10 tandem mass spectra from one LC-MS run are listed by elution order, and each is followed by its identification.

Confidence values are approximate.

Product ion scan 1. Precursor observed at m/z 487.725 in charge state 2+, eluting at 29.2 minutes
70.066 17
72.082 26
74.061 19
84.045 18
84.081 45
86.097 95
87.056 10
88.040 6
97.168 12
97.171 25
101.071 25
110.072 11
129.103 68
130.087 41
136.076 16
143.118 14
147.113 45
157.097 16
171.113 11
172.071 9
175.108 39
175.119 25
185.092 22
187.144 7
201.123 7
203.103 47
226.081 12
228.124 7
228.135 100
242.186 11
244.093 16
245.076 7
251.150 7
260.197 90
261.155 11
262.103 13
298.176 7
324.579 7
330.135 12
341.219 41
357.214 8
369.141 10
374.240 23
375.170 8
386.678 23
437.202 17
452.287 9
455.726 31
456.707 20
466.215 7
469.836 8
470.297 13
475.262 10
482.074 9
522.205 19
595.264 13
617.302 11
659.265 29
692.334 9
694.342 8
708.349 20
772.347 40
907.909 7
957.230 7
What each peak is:
147.11 → y1 +K
375.17 → y2 +C[Nethylmaleimide]
522.21 → y3 +M[Oxidation]
659.27 → y4 +H
330.14 → y4²⁺
772.35 → y5 +L
386.68 → y5²⁺
437.20 → y6²⁺ +T
203.10 → b2 +TT
129.10 → y1-H2O
130.09 → y1-NH3
595.26 → y4-CH4SO
708.35 → y5-CH4SO
185.09 → b2-H2O
298.18 → b3-H2O
74.06 → a1
175.11 → a2
455.73 → precursor-CH4SO²⁺
84.08 → imm(K-NH3)
86.10 → imm(L/I)
110.07 → imm(H)
Proposed peptide: TTLHM[Oxidation]C[Nethylmaleimide]K
Conf.: 99%
Next best: n/a

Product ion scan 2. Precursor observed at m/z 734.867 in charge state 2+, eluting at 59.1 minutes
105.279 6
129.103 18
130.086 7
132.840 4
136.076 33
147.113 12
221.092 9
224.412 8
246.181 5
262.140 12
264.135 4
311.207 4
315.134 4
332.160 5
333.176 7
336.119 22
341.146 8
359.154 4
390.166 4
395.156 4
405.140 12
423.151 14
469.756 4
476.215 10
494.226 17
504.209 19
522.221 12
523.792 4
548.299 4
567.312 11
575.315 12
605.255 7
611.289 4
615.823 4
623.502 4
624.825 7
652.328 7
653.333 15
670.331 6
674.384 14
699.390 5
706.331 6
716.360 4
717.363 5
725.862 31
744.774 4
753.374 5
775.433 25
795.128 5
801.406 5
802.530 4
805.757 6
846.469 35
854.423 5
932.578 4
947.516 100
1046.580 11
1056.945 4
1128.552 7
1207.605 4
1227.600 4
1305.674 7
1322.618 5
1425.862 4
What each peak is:
147.11 → y1 +K
262.14 → y2 +D
333.18 → y3 +A
575.32 → y5 +NK
674.38 → y6 +V
775.43 → y7 +T
846.47 → y8 +A
947.52 → y9 +T
1046.58 → y10 +V
523.79 → y10²⁺
567.31 → y11²⁺ +S
624.83 → y12²⁺ +D
1305.67 → y13 +G
653.33 → y13²⁺
221.09 → b2 +YG
336.12 → b3 +D
423.15 → b4 +S
522.22 → b5 +V
1207.61 → b12
1322.62 → b13 +D
129.10 → y1-H2O
130.09 → y1-NH3
615.82 → y12-H2O²⁺
405.14 → b4-H2O
504.21 → b5-H2O
605.26 → b6-H2O
395.16 → a4
494.23 → a5
725.86 → precursor-H2O²⁺
359.15 → internal-GDSV
136.08 → imm(Y)
Proposed peptide: YGDSVTATVNKADK
Conf.: 99%
Next best: n/a

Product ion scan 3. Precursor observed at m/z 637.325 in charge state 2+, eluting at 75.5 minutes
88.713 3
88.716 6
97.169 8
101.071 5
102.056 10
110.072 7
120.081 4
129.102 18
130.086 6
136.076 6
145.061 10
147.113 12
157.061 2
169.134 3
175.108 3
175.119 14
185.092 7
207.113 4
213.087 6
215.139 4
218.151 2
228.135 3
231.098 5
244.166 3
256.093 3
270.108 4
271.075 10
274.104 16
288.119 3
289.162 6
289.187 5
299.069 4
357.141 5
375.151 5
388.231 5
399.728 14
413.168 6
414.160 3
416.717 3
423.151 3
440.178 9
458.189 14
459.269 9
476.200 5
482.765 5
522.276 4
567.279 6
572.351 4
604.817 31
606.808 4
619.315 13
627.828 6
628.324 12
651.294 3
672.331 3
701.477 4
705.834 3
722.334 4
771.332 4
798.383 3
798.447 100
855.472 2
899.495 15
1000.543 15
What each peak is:
175.12 → y1 +R
289.16 → y2 +N
388.23 → y3 +V
459.27 → y4 +A
572.35 → y5 +L
798.45 → y7 +PE
399.73 → y7²⁺
899.50 → y8 +T
1000.54 → y9 +T
145.06 → b2 +SG
274.10 → b3 +E
375.15 → b4 +T
476.20 → b5 +T
256.09 → b3-H2O
357.14 → b4-H2O
458.19 → b5-H2O
628.32 → precursor-H2O²⁺
213.09 → internal-ET-H2O
231.10 → internal-ET
270.11 → internal-GET-H2O
288.12 → internal-GET
102.06 → imm(E)
Proposed peptide: SGETTPELAVNR
Conf.: 99%
Next best: n/a

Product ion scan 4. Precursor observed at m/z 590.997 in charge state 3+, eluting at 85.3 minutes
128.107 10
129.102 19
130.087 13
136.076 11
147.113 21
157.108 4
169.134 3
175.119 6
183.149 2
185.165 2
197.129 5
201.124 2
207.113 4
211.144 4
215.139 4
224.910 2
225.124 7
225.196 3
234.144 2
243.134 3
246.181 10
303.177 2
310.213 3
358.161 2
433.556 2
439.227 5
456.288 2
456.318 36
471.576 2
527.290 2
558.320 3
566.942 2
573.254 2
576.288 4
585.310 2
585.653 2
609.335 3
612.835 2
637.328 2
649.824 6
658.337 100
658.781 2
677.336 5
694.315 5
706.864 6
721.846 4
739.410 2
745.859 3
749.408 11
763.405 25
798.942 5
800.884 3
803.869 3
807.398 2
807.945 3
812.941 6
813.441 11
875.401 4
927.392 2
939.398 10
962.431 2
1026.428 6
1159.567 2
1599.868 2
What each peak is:
147.11 → y1 +K
246.18 → y2 +V
456.32 → y4 +PL
612.84 → y11²⁺
739.41 → y13²⁺ +PR
807.95 → y14²⁺ +H
527.29 → b9²⁺
658.34 → b11²⁺ +FD
706.86 → b12²⁺ +P
763.41 → b13²⁺ +L
812.94 → b14²⁺ +V
129.10 → y1-H2O
130.09 → y1-NH3
798.94 → y14-H2O²⁺
649.82 → b11-NH3²⁺
183.15 → internal-PL-CO
211.14 → internal-PL
310.21 → internal-PLV
813.44 → b14²⁺ 13C
Proposed peptide: RHPRPPPTNFDPLVK
Conf.: 99%
Next best: n/a

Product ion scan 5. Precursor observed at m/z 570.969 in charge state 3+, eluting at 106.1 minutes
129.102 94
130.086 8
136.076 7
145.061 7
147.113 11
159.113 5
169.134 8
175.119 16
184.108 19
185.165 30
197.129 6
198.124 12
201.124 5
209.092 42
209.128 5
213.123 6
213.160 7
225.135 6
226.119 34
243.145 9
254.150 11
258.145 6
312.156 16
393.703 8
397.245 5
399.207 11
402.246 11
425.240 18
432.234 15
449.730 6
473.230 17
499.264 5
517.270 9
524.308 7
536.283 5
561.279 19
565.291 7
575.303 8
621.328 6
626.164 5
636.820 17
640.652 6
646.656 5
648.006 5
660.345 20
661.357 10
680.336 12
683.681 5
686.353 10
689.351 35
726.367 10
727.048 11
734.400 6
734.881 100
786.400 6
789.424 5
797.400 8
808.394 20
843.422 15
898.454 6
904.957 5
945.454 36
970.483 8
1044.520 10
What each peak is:
175.12 → y1 +R
402.25 → y3 +NL
517.27 → y4 +D
680.34 → y5 +Y
808.39 → y6 +Q
945.45 → y7 +H
473.23 → y7²⁺
1044.52 → y8 +V
636.82 → y10²⁺ +DL
686.35 → y11²⁺ +V
734.88 → y12²⁺ +P
243.15 → b2 +NK
499.26 → y4-H2O
726.37 → y12-NH3²⁺
225.14 → b2-H2O
226.12 → b2-NH3
536.28 → b5-H2O
565.29 → precursor-NH3³⁺
312.16 → internal-PVD
425.24 → internal-PVDL
524.31 → internal-PVDLV
136.08 → imm(Y)
Proposed peptide: NKPVDLVHQYDNLR
Conf.: 99%
Next best: n/a

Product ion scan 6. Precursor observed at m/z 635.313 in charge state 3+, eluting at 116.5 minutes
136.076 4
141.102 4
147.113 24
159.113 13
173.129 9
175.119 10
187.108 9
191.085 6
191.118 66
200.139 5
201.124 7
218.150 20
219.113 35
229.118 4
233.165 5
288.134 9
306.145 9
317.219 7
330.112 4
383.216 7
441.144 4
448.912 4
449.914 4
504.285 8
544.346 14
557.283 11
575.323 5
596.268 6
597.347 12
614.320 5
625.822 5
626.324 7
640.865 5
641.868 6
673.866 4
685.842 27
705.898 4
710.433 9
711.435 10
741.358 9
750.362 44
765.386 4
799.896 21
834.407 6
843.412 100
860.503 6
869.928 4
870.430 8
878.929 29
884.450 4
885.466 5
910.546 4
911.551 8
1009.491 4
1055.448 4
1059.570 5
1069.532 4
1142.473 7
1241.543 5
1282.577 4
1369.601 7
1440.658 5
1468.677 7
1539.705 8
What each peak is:
147.11 → y1 +K
218.15 → y2 +A
317.22 → y3 +V
159.11 → y3²⁺
544.35 → y5 +VQ
885.47 → y8 +PED
685.84 → y11²⁺ +TC[Nethylmaleimide]R
750.36 → y12²⁺ +E
799.90 → y13²⁺ +V
843.41 → y14²⁺ +S
878.93 → y15²⁺ +A
219.11 → b2 +FA
306.15 → b3 +S
200.14 → y2-H2O
201.12 → y2-NH3
741.36 → y12-H2O²⁺
834.41 → y14-H2O²⁺
869.93 → y15-H2O²⁺
288.13 → b3-H2O
191.12 → a2
187.11 → internal-SV
229.12 → internal-VE
330.11 → internal-TC[Nethylmaleimide]
870.43 → y15-H2O²⁺ 13C
Proposed peptide: FASVETC[Nethylmaleimide]RPEDVQVAK
Conf.: 99%
Next best: n/a

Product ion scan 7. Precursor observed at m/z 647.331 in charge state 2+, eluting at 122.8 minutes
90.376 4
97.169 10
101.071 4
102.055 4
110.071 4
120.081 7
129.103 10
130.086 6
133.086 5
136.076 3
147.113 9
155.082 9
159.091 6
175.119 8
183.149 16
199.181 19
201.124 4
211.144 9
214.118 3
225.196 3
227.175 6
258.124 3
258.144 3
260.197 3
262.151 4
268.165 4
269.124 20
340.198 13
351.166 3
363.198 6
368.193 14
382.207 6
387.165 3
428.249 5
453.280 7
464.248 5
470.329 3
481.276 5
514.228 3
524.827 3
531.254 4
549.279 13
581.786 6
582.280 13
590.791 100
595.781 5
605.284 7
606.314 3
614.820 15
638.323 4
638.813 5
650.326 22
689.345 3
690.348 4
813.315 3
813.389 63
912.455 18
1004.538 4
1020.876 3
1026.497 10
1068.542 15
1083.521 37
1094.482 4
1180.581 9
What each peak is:
175.12 → y1 +R
262.15 → y2 +S
363.20 → y3 +T
549.28 → y4 +W
650.33 → y5 +T
813.39 → y6 +Y
912.46 → y7 +V
1026.50 → y8 +N
1083.52 → y9 +G
1180.58 → y10 +P
590.79 → y10²⁺
211.14 → b2 +LP
268.17 → b3 +G
382.21 → b4 +N
481.28 → b5 +V
581.79 → y10-H2O²⁺
582.28 → y10-NH3²⁺
464.25 → b5-NH3
183.15 → a2
453.28 → a5
638.32 → precursor-H2O²⁺
638.81 → precursor-NH3²⁺
155.08 → internal-PG
214.12 → internal-NV
269.12 → internal-PGN
368.19 → internal-PGNV
531.25 → internal-PGNVY
136.08 → imm(Y)
159.09 → imm(W)
Proposed peptide: LPGNVYTWTSR
Conf.: 99%
Next best: n/a

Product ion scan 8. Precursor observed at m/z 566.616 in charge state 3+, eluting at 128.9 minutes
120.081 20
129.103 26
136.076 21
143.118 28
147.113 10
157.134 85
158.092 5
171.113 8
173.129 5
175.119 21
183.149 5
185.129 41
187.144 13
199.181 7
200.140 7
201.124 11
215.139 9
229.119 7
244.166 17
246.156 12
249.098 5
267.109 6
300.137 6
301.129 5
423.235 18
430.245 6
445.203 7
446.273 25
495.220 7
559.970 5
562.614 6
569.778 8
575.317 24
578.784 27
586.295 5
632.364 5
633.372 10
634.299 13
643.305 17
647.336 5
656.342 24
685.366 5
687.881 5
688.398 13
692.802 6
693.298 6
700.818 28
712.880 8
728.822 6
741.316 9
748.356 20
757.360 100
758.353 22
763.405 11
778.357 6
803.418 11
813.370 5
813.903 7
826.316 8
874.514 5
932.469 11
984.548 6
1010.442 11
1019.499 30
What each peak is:
175.12 → y1 +R
246.16 → y2 +A
446.27 → y4 +SL
575.32 → y5 +E
688.40 → y6 +I
803.42 → y7 +D
932.47 → y8 +E
1019.50 → y9 +S
578.78 → y10²⁺ +H
643.31 → y11²⁺ +E
700.82 → y12²⁺ +D
757.36 → y13²⁺ +L
813.90 → y14²⁺ +L
185.13 → b2 +AL
1010.44 → b9
158.09 → y1-NH3
569.78 → y10-H2O²⁺
634.30 → y11-H2O²⁺
748.36 → b7-H2O
157.13 → a2
173.13 → internal-SL-CO
201.12 → internal-SL
229.12 → internal-LD
249.10 → internal-EH-H2O
267.11 → internal-EH
495.22 → internal-LDEH
Proposed peptide: ALLDEHSEDIESLAR
Conf.: 99%
Next best: n/a

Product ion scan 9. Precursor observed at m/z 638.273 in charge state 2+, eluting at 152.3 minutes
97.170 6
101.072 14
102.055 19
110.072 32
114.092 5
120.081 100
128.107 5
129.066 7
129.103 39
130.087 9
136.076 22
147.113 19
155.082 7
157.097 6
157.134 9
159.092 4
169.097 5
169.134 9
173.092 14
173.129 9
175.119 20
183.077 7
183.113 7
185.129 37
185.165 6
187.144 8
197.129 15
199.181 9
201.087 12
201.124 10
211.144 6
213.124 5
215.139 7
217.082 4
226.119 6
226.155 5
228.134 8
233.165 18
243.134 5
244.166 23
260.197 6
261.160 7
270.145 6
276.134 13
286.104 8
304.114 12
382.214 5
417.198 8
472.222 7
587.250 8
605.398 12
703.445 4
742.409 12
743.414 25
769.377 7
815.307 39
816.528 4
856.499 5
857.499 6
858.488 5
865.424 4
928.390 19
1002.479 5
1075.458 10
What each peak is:
147.11 → y1 +K
244.17 → y2 +P
472.22 → y3 +C[Nethylmaleimide]
587.25 → y4 +D
815.31 → y5 +C[Nethylmaleimide]
928.39 → y6 +L
1075.46 → y7 +F
201.09 → b2 +EA
129.10 → y1-H2O
130.09 → y1-NH3
226.16 → y2-H2O
183.08 → b2-H2O
102.06 → a1
173.09 → a2
120.08 → imm(F)
Proposed peptide: EAFLC[Nethylmaleimide]DC[Nethylmaleimide]PK
Conf.: 99%
Next best: n/a

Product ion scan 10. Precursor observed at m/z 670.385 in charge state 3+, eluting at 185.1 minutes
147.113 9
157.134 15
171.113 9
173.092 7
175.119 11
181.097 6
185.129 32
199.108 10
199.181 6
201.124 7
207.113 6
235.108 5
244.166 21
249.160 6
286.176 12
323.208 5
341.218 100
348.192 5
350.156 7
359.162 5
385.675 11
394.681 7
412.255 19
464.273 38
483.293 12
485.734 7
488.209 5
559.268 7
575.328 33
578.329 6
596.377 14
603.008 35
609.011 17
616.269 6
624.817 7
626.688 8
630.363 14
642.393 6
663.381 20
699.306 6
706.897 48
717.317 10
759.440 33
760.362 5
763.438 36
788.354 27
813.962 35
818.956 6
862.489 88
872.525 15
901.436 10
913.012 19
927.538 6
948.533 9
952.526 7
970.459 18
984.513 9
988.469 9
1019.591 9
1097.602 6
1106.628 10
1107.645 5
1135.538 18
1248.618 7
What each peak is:
175.12 → y1 +R
642.39 → y6
927.54 → y8 +ER
464.27 → y8²⁺
578.33 → y10²⁺ +LD
663.38 → y12²⁺ +GL
706.90 → y13²⁺ +S
763.44 → y14²⁺ +L
813.96 → y15²⁺ +T
862.49 → y16²⁺ +P
575.33 → y16³⁺
913.01 → y17²⁺ +T
609.01 → y17³⁺
948.53 → y18²⁺ +A
185.13 → b2 +LA
286.18 → b3 +T
157.13 → a2
Proposed peptide: LATPTLSGLLDERPGVTIR
Conf.: 99%
Next best: n/a
Likely co-fragmented peptide: ERSDQTALSFIYLAAPPK/3 at m/z 669.69, with y1 147.11, y2 244.17, y3 341.22, y4 412.26, y5 483.29, b4 488.21, y6 596.38, b5 616.27, b6 717.32, y7 759.44, b7 788.35, y8 872.53, b8 901.44, b9 988.47, y9 1019.59, y10 1106.63, b10 1135.54, b11 1248.62

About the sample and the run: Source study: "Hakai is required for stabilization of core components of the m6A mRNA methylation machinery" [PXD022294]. Taxon: Drosophila melanogaster. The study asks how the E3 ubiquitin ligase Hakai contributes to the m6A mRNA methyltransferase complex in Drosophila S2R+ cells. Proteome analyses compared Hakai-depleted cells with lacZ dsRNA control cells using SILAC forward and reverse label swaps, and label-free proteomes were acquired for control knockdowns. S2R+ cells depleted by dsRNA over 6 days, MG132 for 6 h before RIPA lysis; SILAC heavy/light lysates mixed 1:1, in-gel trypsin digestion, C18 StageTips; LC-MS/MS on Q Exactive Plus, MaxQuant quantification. The sample: strain: S2R+; material: cells; genotype: control knockdown (lacZ dsRNA). Protein digestion was performed with trypsin. Instrument used: Q Exactive Plus. Fragmentation used: HCD.